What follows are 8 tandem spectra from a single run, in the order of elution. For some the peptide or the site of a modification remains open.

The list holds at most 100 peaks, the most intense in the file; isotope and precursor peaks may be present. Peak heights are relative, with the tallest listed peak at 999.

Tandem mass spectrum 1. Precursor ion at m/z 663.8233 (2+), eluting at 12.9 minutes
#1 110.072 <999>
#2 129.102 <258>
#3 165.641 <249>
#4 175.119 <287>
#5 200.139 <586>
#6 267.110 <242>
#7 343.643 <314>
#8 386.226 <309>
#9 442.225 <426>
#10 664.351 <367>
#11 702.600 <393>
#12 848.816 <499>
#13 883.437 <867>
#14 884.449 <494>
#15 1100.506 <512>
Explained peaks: -
Peptide call: unidentified

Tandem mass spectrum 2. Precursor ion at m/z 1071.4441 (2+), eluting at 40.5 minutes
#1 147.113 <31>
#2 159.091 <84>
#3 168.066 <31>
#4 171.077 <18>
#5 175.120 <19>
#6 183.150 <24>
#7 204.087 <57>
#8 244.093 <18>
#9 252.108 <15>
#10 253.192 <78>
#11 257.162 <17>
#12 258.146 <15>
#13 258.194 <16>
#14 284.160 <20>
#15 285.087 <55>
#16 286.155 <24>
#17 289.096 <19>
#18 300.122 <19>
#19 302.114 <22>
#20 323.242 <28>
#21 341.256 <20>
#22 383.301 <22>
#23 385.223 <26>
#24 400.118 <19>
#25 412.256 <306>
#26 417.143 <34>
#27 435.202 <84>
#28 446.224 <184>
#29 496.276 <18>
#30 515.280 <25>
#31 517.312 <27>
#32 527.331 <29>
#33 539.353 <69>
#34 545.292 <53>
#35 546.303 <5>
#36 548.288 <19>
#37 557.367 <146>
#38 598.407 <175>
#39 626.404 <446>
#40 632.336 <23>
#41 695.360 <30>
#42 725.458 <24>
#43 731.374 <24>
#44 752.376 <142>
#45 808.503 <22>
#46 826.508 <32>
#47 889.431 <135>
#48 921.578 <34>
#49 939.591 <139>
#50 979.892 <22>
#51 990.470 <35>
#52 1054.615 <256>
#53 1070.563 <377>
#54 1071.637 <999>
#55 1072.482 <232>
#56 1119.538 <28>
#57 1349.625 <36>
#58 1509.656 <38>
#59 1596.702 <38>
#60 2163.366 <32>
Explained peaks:
147.113 y1 +K
435.202 y3 +C(cam)Q
548.288 y4 +I
695.360 y5 +F
752.376 y6 +G
889.431 y7 +H
990.470 y8 +T
1119.538 y9 +E
1349.625 y11 +TE
1509.656 y12 +C(cam)
1596.702 y13 +S
302.114 b2 +WD
417.143 b3 +D
257.162 y2-H2O
258.146 y2-NH3
159.091 imm(W)
Peptide call: WDDQSC(cam)TEETHGFIC(cam)QK via the M+1 peak
Confidence: almost certain
Cleavages seen: 13 of 16

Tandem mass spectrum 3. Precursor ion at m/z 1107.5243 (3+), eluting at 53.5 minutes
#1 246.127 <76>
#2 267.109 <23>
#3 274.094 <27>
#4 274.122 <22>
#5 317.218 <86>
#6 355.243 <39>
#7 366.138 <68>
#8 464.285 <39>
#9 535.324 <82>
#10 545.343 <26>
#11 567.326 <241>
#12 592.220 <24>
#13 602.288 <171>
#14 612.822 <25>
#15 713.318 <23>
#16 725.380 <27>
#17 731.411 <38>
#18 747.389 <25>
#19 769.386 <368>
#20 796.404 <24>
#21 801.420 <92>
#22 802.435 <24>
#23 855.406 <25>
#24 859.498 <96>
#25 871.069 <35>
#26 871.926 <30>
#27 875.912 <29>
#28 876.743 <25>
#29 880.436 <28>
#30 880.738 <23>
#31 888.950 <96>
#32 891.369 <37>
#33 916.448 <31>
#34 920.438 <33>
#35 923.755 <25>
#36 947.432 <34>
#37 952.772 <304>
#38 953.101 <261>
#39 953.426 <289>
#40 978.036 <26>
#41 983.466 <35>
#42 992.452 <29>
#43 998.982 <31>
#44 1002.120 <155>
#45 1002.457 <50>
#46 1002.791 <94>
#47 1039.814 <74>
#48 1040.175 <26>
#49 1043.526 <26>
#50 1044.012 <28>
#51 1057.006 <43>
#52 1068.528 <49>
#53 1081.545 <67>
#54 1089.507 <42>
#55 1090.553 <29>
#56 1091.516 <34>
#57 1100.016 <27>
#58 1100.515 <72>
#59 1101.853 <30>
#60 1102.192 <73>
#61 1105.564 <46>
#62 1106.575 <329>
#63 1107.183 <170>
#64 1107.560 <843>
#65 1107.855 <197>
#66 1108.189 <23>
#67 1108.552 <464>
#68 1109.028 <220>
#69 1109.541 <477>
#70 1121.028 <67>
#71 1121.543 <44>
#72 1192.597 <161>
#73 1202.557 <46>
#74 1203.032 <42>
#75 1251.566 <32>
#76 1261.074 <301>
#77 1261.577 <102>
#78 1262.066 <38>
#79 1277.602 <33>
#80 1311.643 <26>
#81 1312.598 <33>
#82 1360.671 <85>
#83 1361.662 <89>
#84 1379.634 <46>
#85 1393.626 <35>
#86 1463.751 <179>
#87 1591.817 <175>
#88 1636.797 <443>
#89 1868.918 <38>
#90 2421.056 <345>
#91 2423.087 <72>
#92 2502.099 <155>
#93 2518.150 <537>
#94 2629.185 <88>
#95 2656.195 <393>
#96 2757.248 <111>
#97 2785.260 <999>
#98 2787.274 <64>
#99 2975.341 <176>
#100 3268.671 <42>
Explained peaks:
317.218 y3 +LGK
464.285 y4 +F
535.324 y5 +A
801.420 y7 +HE
916.448 y8 +D
355.243 b3 +VVR
567.326 b5 +PD
769.386 b7 +SD
1068.528 b10 +LGE
612.822 b11(2+) +R
1636.797 b15
875.912 b16(2+) +N
983.466 b18(2+) +QS
1057.006 b19(2+) +F
1121.028 b20(2+) +Q
1202.557 b21(2+) +Y
2656.195 b23 +DH
2785.260 b24 +E
2421.056 y21-NH3
2502.099 b22-NH3
1251.566 b22-NH3(2+)
2757.248 a24
267.109 int HE
Peptide call: VVRPDSDLGERPAEDNQSFQYDHEAFLGK via the M+1 peak
Confidence: almost certain
Cleavages seen: 16 of 28

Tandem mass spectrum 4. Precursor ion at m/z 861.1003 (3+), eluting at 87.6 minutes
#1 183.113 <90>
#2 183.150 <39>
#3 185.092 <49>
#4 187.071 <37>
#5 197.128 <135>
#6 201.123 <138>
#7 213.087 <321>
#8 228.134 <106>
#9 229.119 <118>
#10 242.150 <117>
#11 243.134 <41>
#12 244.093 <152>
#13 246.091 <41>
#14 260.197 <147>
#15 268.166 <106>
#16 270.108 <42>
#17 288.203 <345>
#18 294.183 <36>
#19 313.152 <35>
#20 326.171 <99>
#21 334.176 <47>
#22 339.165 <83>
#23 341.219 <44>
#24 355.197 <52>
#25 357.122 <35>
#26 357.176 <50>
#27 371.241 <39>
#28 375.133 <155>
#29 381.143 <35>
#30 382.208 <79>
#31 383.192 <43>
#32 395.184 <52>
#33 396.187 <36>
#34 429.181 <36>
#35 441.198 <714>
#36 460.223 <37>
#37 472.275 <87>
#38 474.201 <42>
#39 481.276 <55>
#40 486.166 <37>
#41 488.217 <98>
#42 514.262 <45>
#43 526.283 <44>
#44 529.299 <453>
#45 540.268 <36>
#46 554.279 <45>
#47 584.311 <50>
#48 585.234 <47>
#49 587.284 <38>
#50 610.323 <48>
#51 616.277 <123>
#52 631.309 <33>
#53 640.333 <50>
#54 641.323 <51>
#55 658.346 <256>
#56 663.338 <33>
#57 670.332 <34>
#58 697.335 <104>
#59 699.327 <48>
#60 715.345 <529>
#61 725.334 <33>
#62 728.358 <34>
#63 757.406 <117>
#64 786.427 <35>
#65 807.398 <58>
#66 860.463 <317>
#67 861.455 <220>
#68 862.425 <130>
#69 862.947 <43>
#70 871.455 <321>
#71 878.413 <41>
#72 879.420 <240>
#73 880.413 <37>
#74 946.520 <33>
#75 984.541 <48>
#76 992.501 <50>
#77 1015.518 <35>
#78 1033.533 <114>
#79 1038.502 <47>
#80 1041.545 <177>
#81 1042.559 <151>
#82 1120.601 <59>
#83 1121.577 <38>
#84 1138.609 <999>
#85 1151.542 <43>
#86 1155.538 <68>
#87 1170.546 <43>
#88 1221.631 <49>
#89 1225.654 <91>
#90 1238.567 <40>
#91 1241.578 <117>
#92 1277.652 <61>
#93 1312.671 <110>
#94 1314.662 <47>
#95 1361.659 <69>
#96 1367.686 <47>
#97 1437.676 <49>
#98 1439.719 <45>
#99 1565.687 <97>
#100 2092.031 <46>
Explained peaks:
260.197 y2 +IK
472.275 y4 +PD
529.299 y5 +G
658.346 y6 +E
757.406 y7 +V
871.455 y8 +N
984.541 y9 +I
1041.545 y10 +G
1138.609 y11 +P
1225.654 y12 +S
1312.671 y13 +S
246.091 b3 +MGG
375.133 b4 +E
488.217 b5 +I
616.277 b6 +Q
715.345 b7 +V
1155.538 b11
640.333 y6-H2O
641.323 y6-NH3
1120.601 y11-H2O
1121.577 y11-NH3
357.122 b4-H2O
697.335 b7-H2O
460.223 a5
183.113 int IS-H2O
185.092 int SP
187.071 int GE
197.128 int VP
201.123 int IS
213.087 int PD
228.134 int QV
229.119 int DL
242.150 int IQ
243.134 int EI
244.093 int GGE
268.166 int PGI
270.108 int GPD
326.171 int PDL
341.219 int IQV
355.197 int SPGI
357.176 int GGEI
382.208 int PGIN
383.192 int VEGP
441.198 int PDLD
481.276 int PGINV
554.279 int PDLDI
610.323 int PGINVE
Peptide call: MGGEIQVPDLDISSPGINVEGPDIK via the M+1 peak
Confidence: almost certain
Cleavages seen: 17 of 24

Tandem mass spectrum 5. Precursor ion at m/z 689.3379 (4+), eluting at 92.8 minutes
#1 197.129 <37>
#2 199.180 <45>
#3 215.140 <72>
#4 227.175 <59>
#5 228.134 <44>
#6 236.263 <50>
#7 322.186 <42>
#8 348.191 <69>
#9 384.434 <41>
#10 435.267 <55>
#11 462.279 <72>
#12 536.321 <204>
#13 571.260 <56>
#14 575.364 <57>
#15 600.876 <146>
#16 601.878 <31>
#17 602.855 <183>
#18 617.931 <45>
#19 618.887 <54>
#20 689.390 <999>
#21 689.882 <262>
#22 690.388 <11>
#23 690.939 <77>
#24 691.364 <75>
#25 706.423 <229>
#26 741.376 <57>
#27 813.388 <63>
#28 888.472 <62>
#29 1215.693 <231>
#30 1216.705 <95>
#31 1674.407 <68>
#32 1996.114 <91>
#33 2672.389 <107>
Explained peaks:
322.186 y2 +FR
435.267 y3 +L
536.321 y4 +T
706.423 y6 +GI
571.260 b5
813.388 b7 +IE
Peptide call: FAHTNIESLVNKYDDDGEGITLFR
Confidence: highly likely
Precursor error: -2.6 ppm | Cleavages seen: 6 of 23

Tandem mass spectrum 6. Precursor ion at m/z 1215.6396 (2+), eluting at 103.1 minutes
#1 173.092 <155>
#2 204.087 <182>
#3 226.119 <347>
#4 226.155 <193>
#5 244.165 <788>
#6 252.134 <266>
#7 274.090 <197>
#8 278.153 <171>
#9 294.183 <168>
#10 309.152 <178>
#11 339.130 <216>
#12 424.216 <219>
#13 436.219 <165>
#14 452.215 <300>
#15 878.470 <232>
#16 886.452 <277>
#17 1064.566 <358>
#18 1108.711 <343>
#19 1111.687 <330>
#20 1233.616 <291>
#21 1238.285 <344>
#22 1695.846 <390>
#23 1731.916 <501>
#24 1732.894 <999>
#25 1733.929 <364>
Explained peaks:
278.153 y2 +MK
436.219 y4 +SA
878.470 y8
1064.566 y10 +SV
1731.916 y17
1233.616 b14-H2O
226.119 int GPA
Peptide call: LGPATEGAPAGETVISVSELISAMK via the M+2 peak
Confidence: about even

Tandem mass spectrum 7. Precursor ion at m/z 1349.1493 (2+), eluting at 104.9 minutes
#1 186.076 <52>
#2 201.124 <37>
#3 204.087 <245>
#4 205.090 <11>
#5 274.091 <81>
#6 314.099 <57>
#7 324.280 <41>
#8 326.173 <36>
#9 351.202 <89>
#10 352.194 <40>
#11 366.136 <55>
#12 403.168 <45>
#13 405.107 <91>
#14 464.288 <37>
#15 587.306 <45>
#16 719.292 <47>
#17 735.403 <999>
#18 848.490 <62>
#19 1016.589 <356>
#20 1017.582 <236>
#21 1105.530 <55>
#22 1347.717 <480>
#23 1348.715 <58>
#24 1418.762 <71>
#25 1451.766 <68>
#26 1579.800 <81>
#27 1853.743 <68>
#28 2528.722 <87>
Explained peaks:
351.202 y3 +GFK
464.288 y4 +L
735.403 y7 +PSS
848.490 y8 +L
1016.589 y10 +PA
405.107 b3 +DEC(cam)
201.124 int SL
403.168 int EC(cam)L
Peptide call: DEC(cam)LEAGALFQDPSFPALPSSLGFK via the M+1 peak
Confidence: highly likely
Cleavages seen: 6 of 24

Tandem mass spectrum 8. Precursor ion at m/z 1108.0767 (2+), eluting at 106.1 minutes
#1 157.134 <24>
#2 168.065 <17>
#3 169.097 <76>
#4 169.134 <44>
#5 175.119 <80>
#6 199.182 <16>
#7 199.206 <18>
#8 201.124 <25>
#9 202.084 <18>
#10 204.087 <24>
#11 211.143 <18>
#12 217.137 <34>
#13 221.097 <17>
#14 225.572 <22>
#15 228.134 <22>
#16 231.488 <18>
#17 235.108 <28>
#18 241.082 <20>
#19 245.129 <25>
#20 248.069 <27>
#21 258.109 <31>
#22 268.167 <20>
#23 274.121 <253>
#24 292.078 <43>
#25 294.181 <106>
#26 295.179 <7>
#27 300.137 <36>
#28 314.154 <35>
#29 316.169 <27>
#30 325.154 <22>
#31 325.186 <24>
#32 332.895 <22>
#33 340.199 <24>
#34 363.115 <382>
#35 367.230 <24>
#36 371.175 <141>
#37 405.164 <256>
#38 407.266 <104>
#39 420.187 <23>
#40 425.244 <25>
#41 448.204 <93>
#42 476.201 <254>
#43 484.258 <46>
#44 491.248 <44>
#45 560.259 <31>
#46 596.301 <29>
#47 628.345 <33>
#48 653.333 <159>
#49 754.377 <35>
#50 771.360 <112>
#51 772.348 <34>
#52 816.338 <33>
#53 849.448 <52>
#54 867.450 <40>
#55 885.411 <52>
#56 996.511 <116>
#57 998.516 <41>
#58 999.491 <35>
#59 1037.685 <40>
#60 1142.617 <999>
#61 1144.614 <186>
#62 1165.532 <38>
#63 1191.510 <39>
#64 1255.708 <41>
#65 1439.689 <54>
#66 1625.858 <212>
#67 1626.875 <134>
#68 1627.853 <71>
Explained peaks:
849.448 y7
1142.617 y10 +PPV
1255.708 y11 +I
628.345 y11(2+)
1625.858 y15
274.121 b2 +IC(cam)
405.164 b3 +M
476.201 b4 +A
448.204 a4
169.097 int PA
211.143 int IP
292.078 int C(cam)M
294.181 int PPV
300.137 int PAM
316.169 int MAI
363.115 int C(cam)MA
371.175 int PAMA
407.266 int IPPV
484.258 int PAMAI
653.333 int PPVIMD
1626.875 y15 iso1
Peptide call: IC(cam)MAIPAMAIPPVIMDTLEK via the M+1 peak
Confidence: about even

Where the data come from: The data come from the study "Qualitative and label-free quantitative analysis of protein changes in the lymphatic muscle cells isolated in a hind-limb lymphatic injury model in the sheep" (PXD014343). The material is from Ovis aries. Recorded for this sample: material: primary lymphatic muscle cells (cultured); medium: DMEM high glucose with 10% fetal bovine serum; pooling: cells pooled from three sheep by leg of origin. Enzyme: trypsin. These spectra were measured on Q Exactive.